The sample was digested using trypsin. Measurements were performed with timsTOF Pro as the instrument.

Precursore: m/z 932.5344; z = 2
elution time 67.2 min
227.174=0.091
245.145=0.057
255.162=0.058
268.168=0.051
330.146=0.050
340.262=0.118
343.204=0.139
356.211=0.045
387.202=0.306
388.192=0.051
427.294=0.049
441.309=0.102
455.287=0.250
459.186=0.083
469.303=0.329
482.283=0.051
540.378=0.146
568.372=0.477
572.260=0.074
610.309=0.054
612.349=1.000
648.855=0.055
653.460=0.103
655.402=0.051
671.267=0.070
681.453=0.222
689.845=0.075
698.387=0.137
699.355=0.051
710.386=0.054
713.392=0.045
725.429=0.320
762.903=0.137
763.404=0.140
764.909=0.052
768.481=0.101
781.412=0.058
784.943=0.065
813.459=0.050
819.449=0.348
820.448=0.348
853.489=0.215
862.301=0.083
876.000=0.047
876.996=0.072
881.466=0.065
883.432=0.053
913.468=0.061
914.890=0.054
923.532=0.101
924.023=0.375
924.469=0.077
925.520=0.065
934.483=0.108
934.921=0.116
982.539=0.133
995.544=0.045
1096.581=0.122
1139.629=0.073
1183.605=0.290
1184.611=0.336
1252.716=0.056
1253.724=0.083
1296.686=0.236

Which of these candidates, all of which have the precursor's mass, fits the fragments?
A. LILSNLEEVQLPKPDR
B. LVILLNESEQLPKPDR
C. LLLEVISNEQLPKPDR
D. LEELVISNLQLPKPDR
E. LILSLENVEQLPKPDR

C, peptide LLLEVISNEQLPKPDR. b and y ions with a match: 12 for A, 8 for B, 21 for C, 7 for D and 14 for E.

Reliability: firm, 99%
Peak annotations: {"y5": 612.349, "b5": 568.372, "parent-NH3^2": 924.023, "y14^2": 819.449, "y10 iso1": 1184.611, "b4": 469.303, "y6": 725.429, "y3": 387.202, "y10": 1183.605, "internal LLEV": 455.287, "y11": 1296.686, "b6": 681.453, "y7": 853.489, "a5": 540.378, "y13^2 iso1": 763.404, "y12^2": 698.387, "y13^2": 762.903, "y8": 982.539, "y9": 1096.581, "b3": 340.262, "a6": 653.460, "a4": 441.309, "parent-H2O^2": 923.532, "b7": 768.481, "b2": 227.174, "internal SNEQ": 459.186, "b11 iso1": 1253.724, "b10": 1139.629, "b11": 1252.716, "y11^2": 648.855, "y15^2": 876.000}